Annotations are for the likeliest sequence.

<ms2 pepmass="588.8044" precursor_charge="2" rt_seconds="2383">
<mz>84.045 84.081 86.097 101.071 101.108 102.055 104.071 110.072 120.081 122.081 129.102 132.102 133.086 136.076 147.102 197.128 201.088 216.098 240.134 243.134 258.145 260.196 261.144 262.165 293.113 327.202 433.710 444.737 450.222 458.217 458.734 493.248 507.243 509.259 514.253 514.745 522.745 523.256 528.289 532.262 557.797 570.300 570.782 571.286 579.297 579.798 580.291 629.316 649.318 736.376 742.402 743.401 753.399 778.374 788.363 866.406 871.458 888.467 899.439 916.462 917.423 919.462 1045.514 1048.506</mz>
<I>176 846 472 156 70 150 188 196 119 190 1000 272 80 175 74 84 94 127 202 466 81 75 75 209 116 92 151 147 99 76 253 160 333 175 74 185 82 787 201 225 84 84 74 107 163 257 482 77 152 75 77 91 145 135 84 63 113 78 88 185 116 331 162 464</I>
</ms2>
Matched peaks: {"132.102": "y1+ +L", "261.144": "y2+ +E", "649.318": "y6+", "919.462": "y8+ +NR", "1048.506": "y9+ +E", "258.145": "b2+ +KE", "528.289": "b4+ +NR", "753.399": "b7+ +PGA", "916.462": "b8+ +Y", "458.734": "b8++", "1045.514": "b9+ +E", "523.256": "b9++", "243.134": "y2-H2O+", "240.134": "b2-H2O+", "736.376": "b7-NH3+", "899.439": "b8-NH3+", "450.222": "b8-NH3++", "514.253": "b9-H2O++", "514.745": "b9-NH3++", "101.108": "a1+", "888.467": "a8+", "579.798": "p-H2O++", "580.291": "p-NH3++", "293.113": "YE internal", "84.045": "Imm-E-H2O", "84.081": "Imm-K-NH3", "86.097": "Imm-L/I", "102.055": "Imm-E", "136.076": "Imm-Y"}
Suggested sequence: KENRPGAYEL
Assignment confidence: secure
Modifications: none
Monoisotopic mass: 1175.5935 Da
Precursor error: +0.6 ppm
Share of listed intensity explained: 57%
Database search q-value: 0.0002
Protein: Protein unc-13 homolog C (UNC13C, Q8NB66)
Residues: 2124-2133
Taxon: Homo sapiens
Observed mass: 1175.594 Da
Residues the ladder does not order: N3-R4, P5-A7

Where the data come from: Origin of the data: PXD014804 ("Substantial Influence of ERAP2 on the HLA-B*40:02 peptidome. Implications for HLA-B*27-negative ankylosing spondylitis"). Sample species: Homo sapiens. Experimental condition: strain: HMy2.C1R transfected with HLA-B*40:02; material: B lymphoblastoid cells; extract: HLA class I-bound peptides (W6/32 immunoaffinity, acid elution). Prep note: protease digestion skipped. The peptide ions were fragmented by HCD; the mass spectrometer was Q Exactive.